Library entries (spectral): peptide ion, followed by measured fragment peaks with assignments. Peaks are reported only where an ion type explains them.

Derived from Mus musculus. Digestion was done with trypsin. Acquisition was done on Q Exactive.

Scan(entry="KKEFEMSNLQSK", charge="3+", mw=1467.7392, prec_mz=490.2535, mz_values=[147.114,202.083,216.136,234.146,242.150,315.166,344.194,345.178,362.204,475.290,589.335,644.340,658.353,659.337,662.353,676.366,807.407,994.467], intensity_values=[8,29,8,34,8,7,21,36,11,33,50,9,10,12,34,100,37,8], annotation=["y1","internal SN","y2-H2O","y2","internal LQ","internal SNL","y3-H2O","y3-NH3","y3","y4","y5","b5-H2O","y6-H2O","y6-NH3","b5","y6","y7","b8"])
How sure: secure